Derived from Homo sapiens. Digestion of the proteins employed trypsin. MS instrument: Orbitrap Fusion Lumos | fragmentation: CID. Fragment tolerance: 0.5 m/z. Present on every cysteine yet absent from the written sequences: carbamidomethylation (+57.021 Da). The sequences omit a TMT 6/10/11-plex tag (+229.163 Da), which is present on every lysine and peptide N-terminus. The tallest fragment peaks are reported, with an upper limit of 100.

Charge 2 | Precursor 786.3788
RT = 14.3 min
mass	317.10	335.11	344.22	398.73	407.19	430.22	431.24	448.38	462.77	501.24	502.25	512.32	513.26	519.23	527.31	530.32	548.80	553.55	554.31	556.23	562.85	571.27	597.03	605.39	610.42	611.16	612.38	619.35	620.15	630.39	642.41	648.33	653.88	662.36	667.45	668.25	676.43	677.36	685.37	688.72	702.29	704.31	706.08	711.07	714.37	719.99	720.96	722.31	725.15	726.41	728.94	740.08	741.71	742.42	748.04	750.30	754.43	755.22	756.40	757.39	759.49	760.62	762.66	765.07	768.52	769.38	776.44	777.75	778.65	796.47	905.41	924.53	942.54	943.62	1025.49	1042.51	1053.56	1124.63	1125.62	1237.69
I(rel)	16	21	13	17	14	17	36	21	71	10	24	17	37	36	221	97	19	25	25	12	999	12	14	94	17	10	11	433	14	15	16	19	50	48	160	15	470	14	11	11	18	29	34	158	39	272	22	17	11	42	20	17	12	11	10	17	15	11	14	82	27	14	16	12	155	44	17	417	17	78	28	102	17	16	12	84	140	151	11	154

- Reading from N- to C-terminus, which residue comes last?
  Aspartate (D)

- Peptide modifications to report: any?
  No, nothing to report.

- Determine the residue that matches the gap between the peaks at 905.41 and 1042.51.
  The separation is 137.10, consistent with histidine (H) at residue mass 137.06.

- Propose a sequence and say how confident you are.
  #1 NSVHEQEAINSD - 99%

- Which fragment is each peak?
  y_3 = 335.11, y_4 = 448.38, b_6²⁺ = 462.77, b_3-NH3 = 513.26, y_5 = 519.23, b_7²⁺ = 527.31, b_3 = 530.32, b_8²⁺ = 562.85, b_9²⁺ = 619.35, b_4 = 667.45, b_10²⁺ = 676.43, b_11-H2O²⁺ = 711.07, b_11²⁺ = 719.99, y_7-NH3 = 759.49, y_7-NH3 iso1 = 760.62, a_5 = 768.52, p-H2O²⁺ = 777.75, b_5 = 796.47, y_8 = 905.41, b_6 = 924.53, y_9 = 1042.51, b_7 = 1053.56, b_8 = 1124.63, b_8 iso1 = 1125.62, b_9 = 1237.69

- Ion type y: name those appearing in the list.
  y3, y4, y5, y8 and y9.

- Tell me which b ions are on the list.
  b3, b4, b5, b6, b7, b8, b9, b10 and b11.

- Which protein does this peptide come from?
  Spindle and kinetochore-associated protein 3 (SKA3, Q8IX90), residues 109 to 120.